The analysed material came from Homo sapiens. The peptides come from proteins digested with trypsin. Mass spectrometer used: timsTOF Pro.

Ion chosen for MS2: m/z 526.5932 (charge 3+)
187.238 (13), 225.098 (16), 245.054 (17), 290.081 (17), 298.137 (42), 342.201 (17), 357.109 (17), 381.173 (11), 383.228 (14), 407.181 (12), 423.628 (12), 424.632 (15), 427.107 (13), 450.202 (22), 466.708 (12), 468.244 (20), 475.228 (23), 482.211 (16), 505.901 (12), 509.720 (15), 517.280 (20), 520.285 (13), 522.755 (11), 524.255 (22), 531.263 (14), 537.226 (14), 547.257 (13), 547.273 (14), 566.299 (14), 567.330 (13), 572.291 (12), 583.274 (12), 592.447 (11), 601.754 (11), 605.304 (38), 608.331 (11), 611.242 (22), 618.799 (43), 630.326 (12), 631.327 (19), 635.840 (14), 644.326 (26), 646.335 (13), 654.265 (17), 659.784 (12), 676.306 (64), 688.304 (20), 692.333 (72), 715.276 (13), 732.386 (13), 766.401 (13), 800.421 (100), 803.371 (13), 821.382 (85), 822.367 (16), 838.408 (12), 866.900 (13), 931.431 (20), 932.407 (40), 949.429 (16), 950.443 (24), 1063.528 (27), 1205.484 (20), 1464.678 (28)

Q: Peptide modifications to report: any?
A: Yes, namely propionamide on C4.

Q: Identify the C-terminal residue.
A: Lysine, written K.

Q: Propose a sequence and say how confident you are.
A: LLDC(+71.04)LQESHSFSK
Estimated confidence: 0.99

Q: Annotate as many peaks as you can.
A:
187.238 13 ?
225.098 16 ?
245.054 17 ?
290.081 17 ?
298.137 42 ?
342.201 17 b3
357.109 17 ?
381.173 11 ?
383.228 14 ?
407.181 12 ?
423.628 12 ?
424.632 15 ?
427.107 13 ?
450.202 22 ?
466.708 12 y8-NH3++
468.244 20 y4
475.228 23 y8++
482.211 16 ?
505.901 12 ?
509.720 15 ?
517.280 20 ?
520.285 13 ?
522.755 11 y9-H2O++
524.255 22 ?
531.263 14 ?
537.226 14 ?
547.257 13 b9-NH3++
547.273 14 ?
566.299 14 ?
567.330 13 ?
572.291 12 ?
583.274 12 ?
592.447 11 ?
601.754 11 ?
605.304 38 y5
608.331 11 ?
611.242 22 ?
618.799 43 y10++
630.326 12 ?
631.327 19 ?
635.840 14 ?
644.326 26 ?
646.335 13 ?
654.265 17 ?
659.784 12 ?
676.306 64 y11++
688.304 20 ?
692.333 72 y6
715.276 13 ?
732.386 13 ?
766.401 13 ?
800.421 100 ?
803.371 13 y7-H2O
821.382 85 y7
822.367 16 ?
838.408 12 ?
866.900 13 ?
931.431 20 y8-H2O
932.407 40 y8-NH3
949.429 16 y8
950.443 24 ?
1063.528 27 ?
1205.484 20 ?
1464.678 28 y12

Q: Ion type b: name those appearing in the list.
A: b3.

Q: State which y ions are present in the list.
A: y4, y5, y6, y7, y8, y10, y11 and y12.

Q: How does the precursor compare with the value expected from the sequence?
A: The theoretical m/z is 526.5925, which gives an error of +1.4 ppm.

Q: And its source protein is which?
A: Brefeldin A-inhibited guanine nucleotide-exchange protein 2 (ARFGEF2, Q9Y6D5), residues 1614 to 1626.